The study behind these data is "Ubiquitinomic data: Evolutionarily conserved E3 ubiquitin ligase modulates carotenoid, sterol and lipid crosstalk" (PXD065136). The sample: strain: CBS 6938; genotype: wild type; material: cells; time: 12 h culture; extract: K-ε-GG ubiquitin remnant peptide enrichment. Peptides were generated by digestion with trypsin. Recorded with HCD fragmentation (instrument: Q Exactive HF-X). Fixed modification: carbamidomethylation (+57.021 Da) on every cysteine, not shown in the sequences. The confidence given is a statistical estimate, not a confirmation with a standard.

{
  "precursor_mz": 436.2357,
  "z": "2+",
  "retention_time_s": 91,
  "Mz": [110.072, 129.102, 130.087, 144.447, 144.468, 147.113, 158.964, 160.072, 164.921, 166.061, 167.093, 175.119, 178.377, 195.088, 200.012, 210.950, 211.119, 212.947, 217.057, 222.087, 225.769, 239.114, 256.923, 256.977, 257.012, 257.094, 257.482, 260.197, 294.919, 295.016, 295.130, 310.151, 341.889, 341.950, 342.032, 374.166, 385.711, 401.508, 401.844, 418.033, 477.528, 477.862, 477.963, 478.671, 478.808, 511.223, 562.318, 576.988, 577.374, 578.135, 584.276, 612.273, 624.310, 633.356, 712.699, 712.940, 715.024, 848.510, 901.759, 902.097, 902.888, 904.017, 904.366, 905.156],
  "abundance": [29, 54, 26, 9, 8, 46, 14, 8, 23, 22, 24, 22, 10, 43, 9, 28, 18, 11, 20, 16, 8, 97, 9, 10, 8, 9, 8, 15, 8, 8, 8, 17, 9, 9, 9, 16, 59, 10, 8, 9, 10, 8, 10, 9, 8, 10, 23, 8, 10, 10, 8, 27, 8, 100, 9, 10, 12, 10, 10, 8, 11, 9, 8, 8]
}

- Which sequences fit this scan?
  THASSGALK
ID confidence: 99%

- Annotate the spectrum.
  633.356 -> y(7)+, 239.114 -> b(2)+, 385.711 -> y(8)++, 129.102 -> y(1)-H2O+, 147.113 -> y(1)+, 110.072 -> H immonium, 612.273 -> b(7)+, 130.087 -> y(1)-NH3+, 562.318 -> y(6)+, 211.119 -> a(2)+, 310.151 -> b(3)+, 260.197 -> y(2)+, 584.276 -> a(7)+

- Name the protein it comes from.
  tRNA (guanine(26)-N(2))-dimethyltransferase (A0A0F7SSZ5), residues 480 to 488.

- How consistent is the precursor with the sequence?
  The theoretical m/z is 436.2352, which gives an error of +1.1 ppm.